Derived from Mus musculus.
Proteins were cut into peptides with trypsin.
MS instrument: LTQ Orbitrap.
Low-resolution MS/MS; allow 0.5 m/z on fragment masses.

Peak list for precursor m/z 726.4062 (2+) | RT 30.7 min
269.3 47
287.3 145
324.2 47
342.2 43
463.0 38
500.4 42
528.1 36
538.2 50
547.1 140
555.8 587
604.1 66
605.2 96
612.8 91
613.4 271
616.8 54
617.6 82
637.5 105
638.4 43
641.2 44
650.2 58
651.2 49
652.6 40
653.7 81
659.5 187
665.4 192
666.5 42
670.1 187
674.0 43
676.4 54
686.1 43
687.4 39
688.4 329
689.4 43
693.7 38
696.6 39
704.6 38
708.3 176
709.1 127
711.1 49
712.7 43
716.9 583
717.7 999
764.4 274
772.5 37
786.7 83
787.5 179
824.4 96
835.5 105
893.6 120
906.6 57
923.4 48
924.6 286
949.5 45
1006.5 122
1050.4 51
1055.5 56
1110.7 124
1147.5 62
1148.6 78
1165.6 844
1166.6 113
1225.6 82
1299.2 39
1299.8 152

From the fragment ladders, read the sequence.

Taking the precursor at m/z 726.4062 with its charge of 2+, we get a neutral mass of 1450.798 Da.

The y-ion series, read from the C-terminus, with a start of 19.018 (water plus a proton):
y2 287.3: +268.3 = a gap, perhaps H + M
y ion 617.6: +330.3 = a stretch of undetermined residues
y ion 688.4: +70.8 = A
y ion 787.5: +99.1 = V
y ion 924.6: +137.1 = H
y ion 1110.7: +186.1 = W
y ion 1225.6: +114.9 = D
Whole peptide (MH+) minus the last y ion: 226.2 = a gap, perhaps E + P, or L/I + L/I

For the b series, read from the N-terminus and start from a proton (1.007):
b ion 342.2: +341.2 = a stretch of undetermined residues
b ion 665.4: +323.2 = a gap, perhaps C(+57.02) + Y, or H + W
b ion 764.4: +99.0 = V
b ion 835.5: +71.1 = A
b ion 949.5: +114.0 = N
b ion 1165.6: +216.1 = a gap, perhaps D + T, or E + S
b ion 1299.8: +134.2 = a stretch of undetermined residues
Remainder from the last b ion to MH+ minus water: 134.0 = a stretch of undetermined residues

Putting the steps together: (226.2 Da)DWHVAN(216.1 Da)(134.2 Da)(134.0 Da). This is not a full sequence.

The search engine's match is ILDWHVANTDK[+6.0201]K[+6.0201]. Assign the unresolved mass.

IL weighs 226.168, for the gap of 226.2.
TD weighs 216.075, for the gap of 216.1.
K[+6.0201] weighs 134.115, for the gap of 134.2.
K[+6.0201] weighs 134.115, for the gap of 134.0.
Whole peptide: calculated 1450.797 Da, measured 1450.798.

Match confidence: almost certain
Marked peaks: 717.7: prec-18(2+) | 1165.6: b10 | 555.8: y9(2+) | 688.4: y6 | 924.6: y8 | 764.4: b6 | 613.4: y10(2+) | 665.4: b5 | 670.1: y11(2+) | 787.5: y7 | 1299.8: b11 | 287.3: y2 | 547.1: y9-18(2+) | 1110.7: y9 | 1166.6: b10 iso1 | 835.5: b7 | 637.5: a5 | 1225.6: y10 | 617.6: y5 | 1148.6: b10-17 | 1147.5: b10-18 | 906.6: y8-18 | 269.3: y2-18 | 324.2: b3-18 | 949.5: b8 | 342.2: b3 | 689.4: y6 iso1 | 666.5: b5 iso1 | 500.4: a4 | 463.0: y8(2+)